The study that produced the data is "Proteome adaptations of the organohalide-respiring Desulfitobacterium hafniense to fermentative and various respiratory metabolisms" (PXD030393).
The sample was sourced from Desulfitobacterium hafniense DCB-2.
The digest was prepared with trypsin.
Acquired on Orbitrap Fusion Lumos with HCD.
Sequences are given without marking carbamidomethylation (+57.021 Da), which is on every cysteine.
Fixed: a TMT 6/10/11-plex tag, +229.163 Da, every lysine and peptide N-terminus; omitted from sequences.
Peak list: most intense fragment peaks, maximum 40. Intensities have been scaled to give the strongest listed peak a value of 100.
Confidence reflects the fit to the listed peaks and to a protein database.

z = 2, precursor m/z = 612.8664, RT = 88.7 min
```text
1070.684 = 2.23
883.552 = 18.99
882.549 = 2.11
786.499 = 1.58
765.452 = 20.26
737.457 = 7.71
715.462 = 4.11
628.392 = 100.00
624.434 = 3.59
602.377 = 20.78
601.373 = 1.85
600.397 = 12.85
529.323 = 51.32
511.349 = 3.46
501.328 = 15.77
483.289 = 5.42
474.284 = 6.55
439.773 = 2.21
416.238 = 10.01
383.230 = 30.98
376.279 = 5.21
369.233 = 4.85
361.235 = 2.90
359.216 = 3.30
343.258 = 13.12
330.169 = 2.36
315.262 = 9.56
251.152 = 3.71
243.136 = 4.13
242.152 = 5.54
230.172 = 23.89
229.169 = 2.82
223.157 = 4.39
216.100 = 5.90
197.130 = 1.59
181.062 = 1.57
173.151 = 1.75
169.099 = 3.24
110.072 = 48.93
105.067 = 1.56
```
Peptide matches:
1. EGLVHISQL - 99%
Calculated monoisotopic mass: 1223.7077 Da
Precursor error: +8.6 ppm
Intensity explained: 77%
Bond coverage: 7 of 8
Source protein: Polyribonucleotide nucleotidyltransferase (pnp, B8FR00)
Protein positions: 657-665
Protein's organism: Desulfitobacterium hafniense
Measured neutral mass: 1223.718 Da
Peptide ends: one end was not made by the enzyme
Residues whose order the peaks leave open: Q8-L9
Ion assignments:
m/z 359.216: b1 +E
m/z 416.238: b2 +G
m/z 529.323: b3 +L
m/z 628.392: b4 +V
m/z 765.452: b5 +H
m/z 383.230: b5++
m/z 439.773: b6++ +I
m/z 483.289: b7++ +S
m/z 242.152: y2-H2O
m/z 243.136: y2-NH3
m/z 330.169: y3-NH3
m/z 474.284: b7-H2O++
m/z 501.328: a3
m/z 600.397: a4
m/z 737.457: a5
m/z 216.100: int SQ
m/z 223.157: int HI-CO
m/z 251.152: int HI
m/z 110.072: Imm-H
m/z 230.172: intact tag